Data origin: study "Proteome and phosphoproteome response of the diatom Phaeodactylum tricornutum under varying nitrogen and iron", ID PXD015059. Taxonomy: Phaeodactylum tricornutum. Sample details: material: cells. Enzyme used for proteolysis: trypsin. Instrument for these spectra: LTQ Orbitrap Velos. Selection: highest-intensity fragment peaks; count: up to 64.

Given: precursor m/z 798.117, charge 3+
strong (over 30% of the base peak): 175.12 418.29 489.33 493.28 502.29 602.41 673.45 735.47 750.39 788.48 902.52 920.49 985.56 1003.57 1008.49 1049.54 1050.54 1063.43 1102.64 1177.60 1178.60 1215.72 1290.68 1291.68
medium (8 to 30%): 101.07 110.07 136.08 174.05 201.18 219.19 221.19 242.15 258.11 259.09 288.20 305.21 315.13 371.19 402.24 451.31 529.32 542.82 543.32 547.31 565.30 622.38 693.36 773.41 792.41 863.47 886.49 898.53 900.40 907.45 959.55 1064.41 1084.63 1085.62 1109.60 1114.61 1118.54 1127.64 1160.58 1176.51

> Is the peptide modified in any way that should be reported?
Yes, the peptide has an iTRAQ 8-plex tag on the N-terminus.

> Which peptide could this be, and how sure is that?
1) [iTRAQ8plex]-IAIADNTVIQEGLGQYNIR	high, 90%

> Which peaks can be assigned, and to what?
101.07 Q immonium, 136.08 Y immonium, 175.12 y_1, 242.15 internal IQ, 258.11 internal QE, 288.20 y_2, 305.21 cleaved tag, 315.13 internal QEG, 371.19 internal IQE, 402.24 y_3, 418.29 b_1, 489.33 b_2, 565.30 y_4, 602.41 b_3, 673.45 b_4, 693.36 y_5, 750.39 y_6, 788.48 b_5, 863.47 y_7, 902.52 b_6, 920.49 y_8, 985.56 b_7-H2O, 1003.57 b_7, 1049.54 y_9, 1050.54 y_9 isotope, 1084.63 b_8-H2O, 1085.62 b_8-NH3, 1102.64 b_8, 1160.58 y_10-NH3, 1177.60 y_10, 1178.60 y_10 isotope, 1215.72 b_9, 1290.68 y_11, 1291.68 y_11 isotope

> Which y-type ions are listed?
y1, y2, y3, y4, y5, y6, y7, y8, y9, y10 and y11.

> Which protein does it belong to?
60S ribosomal protein L7 (PTTT1_LOCUS23247, A0A8J9T5X0), residues 156 to 174.

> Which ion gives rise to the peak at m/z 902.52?
m/z 902.52 is identified as b_6, representing the first 6 residues (IAIADN), charge 1+.